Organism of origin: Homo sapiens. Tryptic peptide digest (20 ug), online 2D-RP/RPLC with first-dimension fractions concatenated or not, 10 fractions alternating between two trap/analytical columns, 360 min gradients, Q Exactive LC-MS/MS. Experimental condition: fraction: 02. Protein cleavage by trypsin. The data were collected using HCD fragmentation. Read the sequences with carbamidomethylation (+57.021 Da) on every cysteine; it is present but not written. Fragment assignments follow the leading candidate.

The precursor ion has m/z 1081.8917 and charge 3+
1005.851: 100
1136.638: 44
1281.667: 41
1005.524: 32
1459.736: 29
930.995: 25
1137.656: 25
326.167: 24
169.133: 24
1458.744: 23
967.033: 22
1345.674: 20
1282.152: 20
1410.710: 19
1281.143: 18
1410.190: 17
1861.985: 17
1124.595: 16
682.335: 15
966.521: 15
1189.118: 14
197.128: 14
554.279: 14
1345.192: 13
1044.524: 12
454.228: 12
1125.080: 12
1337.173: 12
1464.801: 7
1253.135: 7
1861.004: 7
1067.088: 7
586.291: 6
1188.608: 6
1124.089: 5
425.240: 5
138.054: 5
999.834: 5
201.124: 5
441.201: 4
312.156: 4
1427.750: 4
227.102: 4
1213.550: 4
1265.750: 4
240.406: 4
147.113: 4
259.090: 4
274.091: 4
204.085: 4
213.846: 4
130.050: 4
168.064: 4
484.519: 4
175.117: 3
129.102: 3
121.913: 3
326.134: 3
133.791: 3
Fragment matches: 175.117 -> y1, 201.124 -> a2, 326.167 -> b3, 425.240 -> b4, 454.228 -> internal PVEQ, 554.279 -> b5, 586.291 -> y6, 682.335 -> b6, 930.995 -> y19++, 966.521 -> y20++, 1124.089 -> y23++, 1124.595 -> y23++ isotope, 1136.638 -> y12, 1188.608 -> y24++, 1189.118 -> y24++ isotope, 1281.143 -> y26++, 1345.192 -> y27++, 1464.801 -> y15, 1861.004 -> y19
Match: LDPVEQGQEDTVAPEVAAEKPVGALLGPGAER isolated at M+1 [0.85]
Modifications: none; Formula: C140H228N38O50; Monoisotopic mass: 3241.6467 Da; Bonds covered: 12 of 31; Source protein: Chromodomain Y-like protein (CDYL, Q9Y232); Location: 220-251; Observed mass: 3242.653 Da (M+1 peak); Order taken from the database: L1-P3, G7-Q8, D10-V12, P14-A17, A18-K20, P21-L26, G27-E31